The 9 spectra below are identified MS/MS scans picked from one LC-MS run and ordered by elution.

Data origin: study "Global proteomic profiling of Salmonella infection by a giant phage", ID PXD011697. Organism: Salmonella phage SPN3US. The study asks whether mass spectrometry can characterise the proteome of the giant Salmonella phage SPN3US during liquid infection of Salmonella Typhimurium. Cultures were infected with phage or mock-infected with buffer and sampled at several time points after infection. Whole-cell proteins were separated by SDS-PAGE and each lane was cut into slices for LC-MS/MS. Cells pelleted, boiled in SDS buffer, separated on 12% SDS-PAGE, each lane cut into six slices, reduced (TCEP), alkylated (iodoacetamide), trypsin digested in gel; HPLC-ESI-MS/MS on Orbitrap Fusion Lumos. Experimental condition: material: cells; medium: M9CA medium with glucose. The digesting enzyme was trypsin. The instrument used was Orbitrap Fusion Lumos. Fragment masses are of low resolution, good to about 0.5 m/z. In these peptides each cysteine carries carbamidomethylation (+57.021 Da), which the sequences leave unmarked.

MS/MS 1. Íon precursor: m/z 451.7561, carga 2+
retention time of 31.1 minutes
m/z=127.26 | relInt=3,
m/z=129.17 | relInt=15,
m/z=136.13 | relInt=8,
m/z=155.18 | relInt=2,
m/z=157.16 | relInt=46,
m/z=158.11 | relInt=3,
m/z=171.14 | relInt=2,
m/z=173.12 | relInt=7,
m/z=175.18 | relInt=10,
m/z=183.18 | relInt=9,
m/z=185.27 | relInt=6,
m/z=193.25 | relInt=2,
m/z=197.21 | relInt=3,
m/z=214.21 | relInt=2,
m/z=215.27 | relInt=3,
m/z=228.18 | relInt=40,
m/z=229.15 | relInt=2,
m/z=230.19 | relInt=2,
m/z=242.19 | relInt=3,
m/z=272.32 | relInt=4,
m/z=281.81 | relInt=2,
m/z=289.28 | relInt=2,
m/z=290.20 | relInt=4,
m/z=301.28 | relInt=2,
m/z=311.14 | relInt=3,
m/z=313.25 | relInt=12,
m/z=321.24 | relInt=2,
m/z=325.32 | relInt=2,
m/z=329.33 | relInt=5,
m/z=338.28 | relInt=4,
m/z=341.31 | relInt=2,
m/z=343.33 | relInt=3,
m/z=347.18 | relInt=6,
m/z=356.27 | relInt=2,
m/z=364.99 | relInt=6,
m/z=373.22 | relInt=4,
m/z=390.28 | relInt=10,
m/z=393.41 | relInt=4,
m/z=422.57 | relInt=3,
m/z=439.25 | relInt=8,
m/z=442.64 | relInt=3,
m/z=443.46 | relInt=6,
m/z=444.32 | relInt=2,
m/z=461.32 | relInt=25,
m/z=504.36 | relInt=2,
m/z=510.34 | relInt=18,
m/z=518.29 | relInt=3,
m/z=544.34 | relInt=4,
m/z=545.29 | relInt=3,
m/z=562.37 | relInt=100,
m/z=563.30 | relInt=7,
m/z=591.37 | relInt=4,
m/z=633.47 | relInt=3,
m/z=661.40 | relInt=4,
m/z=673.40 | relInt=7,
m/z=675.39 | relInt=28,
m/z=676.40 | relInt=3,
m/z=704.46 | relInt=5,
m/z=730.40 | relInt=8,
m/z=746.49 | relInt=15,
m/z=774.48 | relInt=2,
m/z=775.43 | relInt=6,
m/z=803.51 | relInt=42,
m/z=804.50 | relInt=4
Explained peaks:
  129.17 a_2
  157.16 b_2
  175.18 y_1
  228.18 b_3
  289.28 y_2
  313.25 a_4
  338.28 y_6^2+
  341.31 b_4
  373.22 y_3-NH3
  390.28 y_3
  461.32 y_4
  544.34 y_5-H2O
  562.37 y_5
  563.30 y_5 M+1
  675.39 y_6
  676.40 y_6 M+1
  746.49 y_7
  803.51 y_8
  804.50 y_8 M+1
Best match: VGAITATNR
Reliability: 99%
Alternatives: none close

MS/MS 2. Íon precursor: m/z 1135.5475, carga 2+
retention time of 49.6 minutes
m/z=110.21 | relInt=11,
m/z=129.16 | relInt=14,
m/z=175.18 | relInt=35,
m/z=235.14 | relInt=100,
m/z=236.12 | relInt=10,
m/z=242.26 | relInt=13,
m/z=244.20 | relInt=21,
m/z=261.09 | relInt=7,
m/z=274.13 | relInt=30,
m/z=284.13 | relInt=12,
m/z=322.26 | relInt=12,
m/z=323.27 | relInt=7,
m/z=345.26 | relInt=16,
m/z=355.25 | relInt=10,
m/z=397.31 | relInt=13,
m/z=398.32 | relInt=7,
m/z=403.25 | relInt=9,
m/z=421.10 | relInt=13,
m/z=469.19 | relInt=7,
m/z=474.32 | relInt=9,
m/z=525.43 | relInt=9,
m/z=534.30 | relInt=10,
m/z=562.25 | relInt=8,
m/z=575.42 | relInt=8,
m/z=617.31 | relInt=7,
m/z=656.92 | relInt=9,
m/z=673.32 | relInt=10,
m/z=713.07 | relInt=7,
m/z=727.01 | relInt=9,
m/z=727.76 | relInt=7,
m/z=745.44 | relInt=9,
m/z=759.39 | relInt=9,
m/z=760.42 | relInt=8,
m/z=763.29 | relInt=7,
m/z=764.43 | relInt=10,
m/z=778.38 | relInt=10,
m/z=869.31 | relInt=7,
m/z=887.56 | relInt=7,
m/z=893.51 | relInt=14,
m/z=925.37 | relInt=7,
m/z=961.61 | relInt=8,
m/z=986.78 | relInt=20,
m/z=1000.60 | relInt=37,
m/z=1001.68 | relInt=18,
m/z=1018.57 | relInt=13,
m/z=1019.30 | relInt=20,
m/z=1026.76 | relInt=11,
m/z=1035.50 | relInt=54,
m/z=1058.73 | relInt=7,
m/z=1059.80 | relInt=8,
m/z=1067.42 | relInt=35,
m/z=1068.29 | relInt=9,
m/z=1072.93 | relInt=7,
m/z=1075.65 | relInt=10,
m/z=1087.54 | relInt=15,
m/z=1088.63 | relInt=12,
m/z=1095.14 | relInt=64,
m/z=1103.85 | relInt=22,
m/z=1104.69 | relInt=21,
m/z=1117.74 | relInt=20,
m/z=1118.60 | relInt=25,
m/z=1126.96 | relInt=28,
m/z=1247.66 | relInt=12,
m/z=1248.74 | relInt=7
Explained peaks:
  175.18 y_1
  235.14 b_2
  274.13 y_2 or b_3-H2O
  345.26 y_3
  403.25 b_4-H2O
  421.10 b_4
  474.32 y_4
  534.30 b_5
  713.07 b_13^2+
  759.39 b_7-H2O
  925.37 y_17^2+
  1000.60 y_10
  1001.68 y_10 M+1
  1018.57 y_19^2+
  1067.42 y_20^2+
  1087.54 y_11
  1088.63 y_11 M+1
  1247.66 y_12
  1248.74 y_12 M+1
Best match: HPGELKDM(ox)VCSPGGTTIEAVR
Reliability: 98%
Alternatives: none close

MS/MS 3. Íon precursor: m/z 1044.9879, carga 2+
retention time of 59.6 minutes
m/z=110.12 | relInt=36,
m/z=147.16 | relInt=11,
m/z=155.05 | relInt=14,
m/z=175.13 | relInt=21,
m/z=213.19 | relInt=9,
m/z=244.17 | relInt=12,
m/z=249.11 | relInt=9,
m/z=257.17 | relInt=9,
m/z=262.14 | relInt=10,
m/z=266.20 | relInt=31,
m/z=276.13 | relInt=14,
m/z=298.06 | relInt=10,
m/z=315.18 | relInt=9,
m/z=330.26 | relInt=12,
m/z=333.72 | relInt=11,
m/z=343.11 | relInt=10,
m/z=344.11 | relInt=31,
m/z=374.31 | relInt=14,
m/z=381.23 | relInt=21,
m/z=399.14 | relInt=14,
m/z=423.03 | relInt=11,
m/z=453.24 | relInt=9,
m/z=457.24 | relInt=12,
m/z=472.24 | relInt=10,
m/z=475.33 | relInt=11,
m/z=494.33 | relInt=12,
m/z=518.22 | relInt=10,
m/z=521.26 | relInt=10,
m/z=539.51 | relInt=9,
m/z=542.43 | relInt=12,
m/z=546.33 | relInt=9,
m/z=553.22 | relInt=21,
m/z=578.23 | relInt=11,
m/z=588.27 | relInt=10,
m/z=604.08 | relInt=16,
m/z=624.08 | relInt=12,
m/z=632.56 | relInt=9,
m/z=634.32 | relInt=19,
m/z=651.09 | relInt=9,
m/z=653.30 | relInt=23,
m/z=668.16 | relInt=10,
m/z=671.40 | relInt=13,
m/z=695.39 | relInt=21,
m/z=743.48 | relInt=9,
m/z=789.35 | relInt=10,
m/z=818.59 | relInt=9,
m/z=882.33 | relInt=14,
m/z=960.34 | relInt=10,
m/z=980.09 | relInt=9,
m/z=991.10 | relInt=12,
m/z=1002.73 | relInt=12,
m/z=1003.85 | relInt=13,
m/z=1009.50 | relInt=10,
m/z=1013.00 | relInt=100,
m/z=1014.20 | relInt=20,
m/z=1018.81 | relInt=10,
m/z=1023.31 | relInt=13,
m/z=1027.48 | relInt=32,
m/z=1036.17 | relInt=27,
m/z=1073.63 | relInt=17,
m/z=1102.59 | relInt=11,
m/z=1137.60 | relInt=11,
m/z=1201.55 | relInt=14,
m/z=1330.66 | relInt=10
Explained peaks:
  175.13 y_1
  249.11 b_2-NH3
  266.20 b_2
  276.13 y_2
  381.23 b_3
  521.26 y_5
  553.22 b_5
  624.08 b_6
  634.32 y_6
  695.39 b_7
  882.33 y_8
  1023.31 b_10
  1036.17 precursor-H2O^2+
  1137.60 y_11
Best match: HQDGDAAEQAALTM(ox)IASSTR
Reliability: 99%
Alternatives: none close

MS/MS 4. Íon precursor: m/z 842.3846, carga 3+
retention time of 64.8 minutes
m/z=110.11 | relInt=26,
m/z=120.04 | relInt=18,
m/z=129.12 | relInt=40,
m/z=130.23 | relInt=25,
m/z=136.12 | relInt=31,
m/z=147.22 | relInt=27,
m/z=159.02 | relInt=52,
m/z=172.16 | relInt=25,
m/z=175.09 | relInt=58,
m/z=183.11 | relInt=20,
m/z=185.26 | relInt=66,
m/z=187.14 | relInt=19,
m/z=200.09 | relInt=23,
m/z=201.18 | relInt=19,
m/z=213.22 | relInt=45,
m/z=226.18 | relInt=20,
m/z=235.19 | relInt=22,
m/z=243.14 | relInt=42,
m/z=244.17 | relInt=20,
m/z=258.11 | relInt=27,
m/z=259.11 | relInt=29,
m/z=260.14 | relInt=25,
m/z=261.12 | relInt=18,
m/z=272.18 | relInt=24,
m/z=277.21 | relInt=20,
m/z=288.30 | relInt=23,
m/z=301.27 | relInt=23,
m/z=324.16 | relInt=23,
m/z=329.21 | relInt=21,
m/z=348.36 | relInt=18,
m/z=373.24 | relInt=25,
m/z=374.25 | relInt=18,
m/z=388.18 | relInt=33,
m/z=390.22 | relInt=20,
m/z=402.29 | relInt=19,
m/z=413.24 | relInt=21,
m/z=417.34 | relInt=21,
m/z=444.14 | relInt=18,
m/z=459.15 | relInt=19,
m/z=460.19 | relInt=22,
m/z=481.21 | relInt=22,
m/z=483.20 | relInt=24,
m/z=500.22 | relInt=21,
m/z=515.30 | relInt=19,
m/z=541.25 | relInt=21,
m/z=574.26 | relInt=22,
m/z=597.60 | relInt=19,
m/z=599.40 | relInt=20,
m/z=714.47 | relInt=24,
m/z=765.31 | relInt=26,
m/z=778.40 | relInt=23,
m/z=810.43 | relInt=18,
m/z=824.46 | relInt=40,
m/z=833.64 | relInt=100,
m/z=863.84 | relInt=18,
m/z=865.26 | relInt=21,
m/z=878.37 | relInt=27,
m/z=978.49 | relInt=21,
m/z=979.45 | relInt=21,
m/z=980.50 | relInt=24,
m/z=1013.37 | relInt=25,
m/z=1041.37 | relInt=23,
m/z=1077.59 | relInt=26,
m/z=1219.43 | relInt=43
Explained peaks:
  110.11 immonium H
  159.02 immonium W
  172.16 b_2
  175.09 y_1
  243.14 b_3
  483.20 b_5-NH3
  500.22 b_5
  714.47 y_12^2+
  863.84 y_15^2+
  1013.37 y_18^2+
  1219.43 y_10
Best match: GNAQESVLALDHAPAQEEWSGCR
Reliability: 90%
Alternatives: none close

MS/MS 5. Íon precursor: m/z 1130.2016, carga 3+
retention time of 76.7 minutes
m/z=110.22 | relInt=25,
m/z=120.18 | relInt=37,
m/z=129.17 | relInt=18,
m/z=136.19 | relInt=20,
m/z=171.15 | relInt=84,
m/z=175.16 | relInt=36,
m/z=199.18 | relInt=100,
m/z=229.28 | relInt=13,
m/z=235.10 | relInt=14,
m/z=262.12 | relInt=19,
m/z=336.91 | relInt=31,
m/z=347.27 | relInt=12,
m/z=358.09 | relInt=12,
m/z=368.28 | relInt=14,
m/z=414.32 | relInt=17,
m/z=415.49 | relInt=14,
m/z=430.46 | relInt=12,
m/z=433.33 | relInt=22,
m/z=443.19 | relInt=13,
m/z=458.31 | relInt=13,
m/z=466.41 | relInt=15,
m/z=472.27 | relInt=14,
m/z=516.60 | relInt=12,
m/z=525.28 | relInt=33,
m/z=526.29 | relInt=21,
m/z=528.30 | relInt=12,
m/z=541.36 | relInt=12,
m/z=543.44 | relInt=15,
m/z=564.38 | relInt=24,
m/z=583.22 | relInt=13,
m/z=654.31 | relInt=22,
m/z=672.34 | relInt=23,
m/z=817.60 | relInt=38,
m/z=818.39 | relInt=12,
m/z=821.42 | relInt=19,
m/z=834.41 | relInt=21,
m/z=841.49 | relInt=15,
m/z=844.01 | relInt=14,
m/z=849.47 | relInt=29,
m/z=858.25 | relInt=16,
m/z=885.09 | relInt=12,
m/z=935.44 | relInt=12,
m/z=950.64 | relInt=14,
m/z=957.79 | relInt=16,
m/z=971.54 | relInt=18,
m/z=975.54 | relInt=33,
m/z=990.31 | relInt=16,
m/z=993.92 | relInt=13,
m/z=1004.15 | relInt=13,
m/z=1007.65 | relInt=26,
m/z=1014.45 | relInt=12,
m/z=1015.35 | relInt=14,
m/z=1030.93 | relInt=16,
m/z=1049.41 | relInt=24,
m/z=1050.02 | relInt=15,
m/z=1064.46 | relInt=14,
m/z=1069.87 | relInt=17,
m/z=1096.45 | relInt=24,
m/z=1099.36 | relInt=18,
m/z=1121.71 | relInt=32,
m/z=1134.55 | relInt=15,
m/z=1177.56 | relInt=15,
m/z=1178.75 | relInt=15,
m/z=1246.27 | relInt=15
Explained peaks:
  110.22 immonium H
  120.18 immonium F
  136.19 immonium Y
  171.15 a_2
  175.16 y_1
  199.18 b_2
  336.91 y_5^2+
  430.46 y_3
  433.33 b_4
  525.28 y_8^2+ or y_4-H2O
  543.44 y_4
  672.34 y_5 or y_18^3+
  834.41 b_8
  849.47 y_14^2+
  950.64 y_7 or y_16^2+
  971.54 b_9
  1007.65 y_18^2+
  1015.35 y_27^3+
  1049.41 y_8
  1064.46 y_28^3+
  1134.55 b_10
Best match: VVFSSSNIHYLQGGSDGTM(ox)NNDVYDELVRR
Reliability: 90%
Alternatives: none close

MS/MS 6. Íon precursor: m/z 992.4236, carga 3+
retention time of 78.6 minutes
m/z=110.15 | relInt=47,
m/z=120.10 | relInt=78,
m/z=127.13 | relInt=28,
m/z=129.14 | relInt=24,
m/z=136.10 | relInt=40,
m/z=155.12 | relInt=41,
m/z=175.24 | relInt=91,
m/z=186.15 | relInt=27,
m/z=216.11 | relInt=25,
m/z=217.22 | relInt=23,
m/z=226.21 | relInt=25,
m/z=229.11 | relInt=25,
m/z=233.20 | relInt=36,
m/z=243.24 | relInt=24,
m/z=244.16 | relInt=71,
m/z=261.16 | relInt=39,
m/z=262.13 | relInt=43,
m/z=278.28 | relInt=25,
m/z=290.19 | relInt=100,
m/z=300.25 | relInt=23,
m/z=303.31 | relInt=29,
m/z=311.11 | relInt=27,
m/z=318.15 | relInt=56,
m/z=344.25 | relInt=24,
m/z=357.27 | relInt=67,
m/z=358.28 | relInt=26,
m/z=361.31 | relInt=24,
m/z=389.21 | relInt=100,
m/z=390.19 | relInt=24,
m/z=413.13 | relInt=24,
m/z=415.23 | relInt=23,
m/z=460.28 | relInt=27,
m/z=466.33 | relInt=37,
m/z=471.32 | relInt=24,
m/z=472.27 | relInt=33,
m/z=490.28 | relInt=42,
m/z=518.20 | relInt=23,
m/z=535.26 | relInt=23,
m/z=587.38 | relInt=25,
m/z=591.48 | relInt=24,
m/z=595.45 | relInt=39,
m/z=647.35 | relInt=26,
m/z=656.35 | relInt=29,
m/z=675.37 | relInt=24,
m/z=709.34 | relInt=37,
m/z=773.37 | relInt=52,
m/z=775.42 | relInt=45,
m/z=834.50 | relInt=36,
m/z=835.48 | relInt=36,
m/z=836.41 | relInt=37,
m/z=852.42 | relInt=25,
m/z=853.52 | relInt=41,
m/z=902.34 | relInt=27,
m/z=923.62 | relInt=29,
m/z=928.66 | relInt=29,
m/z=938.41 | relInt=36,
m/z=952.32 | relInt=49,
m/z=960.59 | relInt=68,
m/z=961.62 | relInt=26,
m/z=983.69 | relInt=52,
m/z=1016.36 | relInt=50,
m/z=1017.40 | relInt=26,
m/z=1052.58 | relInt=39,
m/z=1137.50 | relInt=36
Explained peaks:
  120.10 immonium F
  127.13 a_2
  136.10 immonium Y
  155.12 b_2
  175.24 y_1
  290.19 a_3
  300.25 b_3-H2O
  303.31 y_2
  318.15 b_3
  389.21 b_4
  390.19 b_4 M+1
  466.33 y_3
  472.27 b_5-H2O
  490.28 b_5
  647.35 b_12-H2O^2+
  656.35 b_12^2+
  773.37 y_5
  852.42 b_8
  902.34 y_6
  923.62 y_15-H2O^2+
  1016.36 y_7
  1017.40 y_7 M+1
Best match: GPYATFNTPYQAMFNANANECM(ox)YQR
Reliability: 90%
Alternatives: none close

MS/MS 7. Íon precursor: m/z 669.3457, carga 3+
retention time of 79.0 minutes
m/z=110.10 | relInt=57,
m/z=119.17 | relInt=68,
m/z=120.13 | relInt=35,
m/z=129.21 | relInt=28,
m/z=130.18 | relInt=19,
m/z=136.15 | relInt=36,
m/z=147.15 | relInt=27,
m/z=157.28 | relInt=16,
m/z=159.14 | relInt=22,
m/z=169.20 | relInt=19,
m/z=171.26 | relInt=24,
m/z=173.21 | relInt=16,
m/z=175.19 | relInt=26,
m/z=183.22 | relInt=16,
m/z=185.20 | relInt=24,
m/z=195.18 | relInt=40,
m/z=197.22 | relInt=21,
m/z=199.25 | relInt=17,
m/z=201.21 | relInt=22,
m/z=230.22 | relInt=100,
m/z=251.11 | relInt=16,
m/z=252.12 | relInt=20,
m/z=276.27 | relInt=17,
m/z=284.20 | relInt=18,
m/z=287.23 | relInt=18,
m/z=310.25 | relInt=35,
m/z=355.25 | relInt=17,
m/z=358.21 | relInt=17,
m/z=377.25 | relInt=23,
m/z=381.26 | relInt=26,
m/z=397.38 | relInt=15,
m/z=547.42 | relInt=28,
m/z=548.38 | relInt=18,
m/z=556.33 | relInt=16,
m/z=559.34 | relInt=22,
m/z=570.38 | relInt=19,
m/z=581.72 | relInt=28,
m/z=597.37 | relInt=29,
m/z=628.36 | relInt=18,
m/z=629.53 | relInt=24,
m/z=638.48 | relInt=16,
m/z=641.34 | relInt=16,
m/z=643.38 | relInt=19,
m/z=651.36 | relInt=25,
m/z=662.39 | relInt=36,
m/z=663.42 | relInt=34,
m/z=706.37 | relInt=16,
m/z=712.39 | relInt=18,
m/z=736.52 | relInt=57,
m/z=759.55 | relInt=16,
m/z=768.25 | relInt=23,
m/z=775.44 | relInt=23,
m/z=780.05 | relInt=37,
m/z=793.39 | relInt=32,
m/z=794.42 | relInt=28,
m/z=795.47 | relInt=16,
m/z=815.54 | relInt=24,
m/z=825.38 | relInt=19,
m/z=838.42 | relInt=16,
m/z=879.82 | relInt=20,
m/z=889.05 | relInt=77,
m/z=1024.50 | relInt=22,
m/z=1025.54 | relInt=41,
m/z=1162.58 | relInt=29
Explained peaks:
  110.10 immonium H
  120.13 immonium F
  136.15 immonium Y
  147.15 y_1
  230.22 b_2
  310.25 y_2
  377.25 b_3
  381.26 y_3
  581.72 y_10^2+
  597.37 y_5
  629.53 y_11-H2O^2+
  638.48 y_11^2+
  712.39 y_6
  736.52 y_13^2+
  780.05 y_14^2+
  815.54 y_15^2+
  825.38 y_7
  889.05 y_16^2+
  1025.54 y_9
  1162.58 y_10
Best match: TQFASPVLHSLLDTDAYK
Reliability: 99%
Alternatives: none close

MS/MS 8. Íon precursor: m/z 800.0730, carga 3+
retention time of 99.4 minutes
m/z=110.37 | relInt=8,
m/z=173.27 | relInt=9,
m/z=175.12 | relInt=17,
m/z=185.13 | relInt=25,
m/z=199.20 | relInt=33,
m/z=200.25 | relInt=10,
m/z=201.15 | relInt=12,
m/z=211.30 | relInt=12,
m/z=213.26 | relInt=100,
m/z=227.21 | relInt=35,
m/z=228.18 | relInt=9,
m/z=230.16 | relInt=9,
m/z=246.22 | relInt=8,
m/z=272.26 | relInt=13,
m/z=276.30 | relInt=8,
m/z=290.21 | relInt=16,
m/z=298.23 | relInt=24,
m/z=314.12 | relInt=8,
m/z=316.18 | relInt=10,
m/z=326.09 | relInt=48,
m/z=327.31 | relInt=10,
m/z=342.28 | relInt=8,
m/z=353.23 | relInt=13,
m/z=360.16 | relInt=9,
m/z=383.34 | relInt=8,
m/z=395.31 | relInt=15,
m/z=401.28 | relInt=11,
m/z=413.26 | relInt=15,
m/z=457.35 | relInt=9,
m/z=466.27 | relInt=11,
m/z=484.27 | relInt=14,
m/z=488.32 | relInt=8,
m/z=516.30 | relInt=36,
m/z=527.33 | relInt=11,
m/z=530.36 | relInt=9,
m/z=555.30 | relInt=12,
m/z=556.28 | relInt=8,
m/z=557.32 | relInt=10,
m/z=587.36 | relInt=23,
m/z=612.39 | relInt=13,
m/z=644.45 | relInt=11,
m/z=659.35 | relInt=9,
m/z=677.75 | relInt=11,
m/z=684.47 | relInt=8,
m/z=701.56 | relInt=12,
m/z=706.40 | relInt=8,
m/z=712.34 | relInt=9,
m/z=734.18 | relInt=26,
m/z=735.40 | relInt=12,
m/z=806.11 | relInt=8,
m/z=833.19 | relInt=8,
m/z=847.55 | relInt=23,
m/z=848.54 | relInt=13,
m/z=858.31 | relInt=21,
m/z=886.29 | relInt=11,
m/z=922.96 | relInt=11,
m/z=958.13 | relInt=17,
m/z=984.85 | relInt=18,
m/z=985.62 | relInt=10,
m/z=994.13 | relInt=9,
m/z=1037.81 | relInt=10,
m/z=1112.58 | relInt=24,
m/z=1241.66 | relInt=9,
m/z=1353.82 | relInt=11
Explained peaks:
  175.12 y_1
  185.13 a_2
  213.26 b_2
  290.21 y_2
  298.23 a_3
  326.09 b_3
  395.31 b_4-H2O
  401.28 y_3-H2O
  413.26 b_4
  466.27 b_5-H2O
  484.27 b_5
  516.30 y_4
  527.33 a_6
  555.30 b_6
  587.36 y_5
  677.75 y_12^2+
  684.47 b_7
  734.18 y_13^2+
  833.19 b_16^2+
  847.55 y_7
  848.54 y_7 M+1
  858.31 y_15^2+
  922.96 y_16^2+
  958.13 y_17^2+
  1112.58 y_10
  1353.82 y_12
Best match: PDLSAAEFTLLQGAHLFAPEDR
Reliability: 99%
Alternatives: none close

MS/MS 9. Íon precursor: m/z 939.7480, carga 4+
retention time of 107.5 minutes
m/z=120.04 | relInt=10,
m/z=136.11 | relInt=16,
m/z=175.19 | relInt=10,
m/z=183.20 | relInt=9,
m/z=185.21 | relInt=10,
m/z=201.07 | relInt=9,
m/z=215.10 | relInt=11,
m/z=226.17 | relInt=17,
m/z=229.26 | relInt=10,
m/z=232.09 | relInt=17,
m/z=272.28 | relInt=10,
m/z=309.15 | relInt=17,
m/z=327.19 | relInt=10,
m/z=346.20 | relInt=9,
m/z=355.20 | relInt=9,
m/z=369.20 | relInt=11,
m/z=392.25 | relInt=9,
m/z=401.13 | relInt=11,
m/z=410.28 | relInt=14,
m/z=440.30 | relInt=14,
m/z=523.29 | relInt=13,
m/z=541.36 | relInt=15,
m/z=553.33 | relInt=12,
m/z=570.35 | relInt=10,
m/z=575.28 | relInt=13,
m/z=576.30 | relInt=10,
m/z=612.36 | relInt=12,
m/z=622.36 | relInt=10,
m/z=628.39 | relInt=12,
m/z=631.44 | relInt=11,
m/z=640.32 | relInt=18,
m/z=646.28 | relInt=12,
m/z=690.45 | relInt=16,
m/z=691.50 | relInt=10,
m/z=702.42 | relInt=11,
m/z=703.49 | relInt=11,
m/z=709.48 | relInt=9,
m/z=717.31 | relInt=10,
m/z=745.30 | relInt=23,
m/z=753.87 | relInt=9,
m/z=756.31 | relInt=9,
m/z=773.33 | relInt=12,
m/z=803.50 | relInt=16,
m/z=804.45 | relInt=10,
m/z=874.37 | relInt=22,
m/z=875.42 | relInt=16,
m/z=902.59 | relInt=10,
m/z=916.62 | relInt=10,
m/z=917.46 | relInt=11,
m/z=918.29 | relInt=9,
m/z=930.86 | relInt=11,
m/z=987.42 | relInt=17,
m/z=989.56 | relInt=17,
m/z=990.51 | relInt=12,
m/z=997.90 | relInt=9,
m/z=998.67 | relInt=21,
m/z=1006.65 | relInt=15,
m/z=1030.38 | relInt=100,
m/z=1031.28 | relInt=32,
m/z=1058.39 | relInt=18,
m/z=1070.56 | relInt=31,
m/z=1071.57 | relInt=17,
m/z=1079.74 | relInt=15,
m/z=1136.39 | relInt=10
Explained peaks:
  175.19 y_1
  232.09 b_2
  272.28 y_2
  575.28 b_5
  631.44 y_5
  646.28 b_6
  702.42 y_6
  717.31 a_7
  745.30 b_7
  753.87 y_14^2+
  773.33 y_7
  874.37 b_8
  875.42 b_8 M+1
  902.59 y_17^2+
  987.42 b_9
  1030.38 y_20^2+
  1058.39 b_10
  1070.56 y_10
  1071.57 y_10 M+1
  1079.74 y_21^2+
  1136.39 y_22^2+
Best match: ACLDDAVELAPGATTLVPTGLAIHIADPSLAAVM(ox)LPR
Reliability: 99%
Alternatives: none close